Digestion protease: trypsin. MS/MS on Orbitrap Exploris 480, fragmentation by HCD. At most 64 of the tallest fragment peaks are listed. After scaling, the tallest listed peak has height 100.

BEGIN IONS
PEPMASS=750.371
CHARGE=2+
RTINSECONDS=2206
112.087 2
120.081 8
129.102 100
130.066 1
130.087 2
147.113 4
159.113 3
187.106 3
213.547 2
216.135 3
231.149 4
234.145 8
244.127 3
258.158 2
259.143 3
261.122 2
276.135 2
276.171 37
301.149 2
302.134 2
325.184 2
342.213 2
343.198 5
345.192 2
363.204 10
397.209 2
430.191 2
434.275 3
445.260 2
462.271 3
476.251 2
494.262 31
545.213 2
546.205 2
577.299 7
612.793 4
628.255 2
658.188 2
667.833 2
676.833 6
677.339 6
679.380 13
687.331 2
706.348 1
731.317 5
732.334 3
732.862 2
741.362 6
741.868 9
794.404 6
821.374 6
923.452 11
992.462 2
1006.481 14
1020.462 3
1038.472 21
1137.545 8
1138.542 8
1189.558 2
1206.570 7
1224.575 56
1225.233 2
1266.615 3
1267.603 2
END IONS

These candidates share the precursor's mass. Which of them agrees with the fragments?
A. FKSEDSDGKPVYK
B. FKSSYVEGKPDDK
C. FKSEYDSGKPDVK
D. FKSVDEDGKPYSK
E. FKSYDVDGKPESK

D fits best.

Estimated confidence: high
Peak assignments:
147.113  y1
234.145  y2
397.209  y3
494.262  y4
679.380  y6
794.404  y7
923.452  y8
1038.472  y9
1137.545  y10
1224.575  y11
612.793  y11^2+
676.833  y12^2+
276.171  b2
363.204  b3
462.271  b4
577.299  b5
706.348  b6
821.374  b7
1006.481  b9
1266.615  b11
129.102  y1-H2O
130.087  y1-NH3
216.135  y2-H2O
476.251  y4-H2O
1020.462  y9-H2O
1206.570  y11-H2O
667.833  y12-H2O^2+
258.158  b2-H2O
259.143  b2-NH3
345.192  b3-H2O
434.275  a4
741.362  precursor-H2O^2+
741.868  precursor-NH3^2+
159.113  int(SV-CO)
187.106  int(SV)
261.122  int(PY)
301.149  int(DGK)
302.134  int(SVD)
430.191  int(EDGK)
120.081  immonium F
677.339  y12^2+ isotope
1138.542  y10 isotope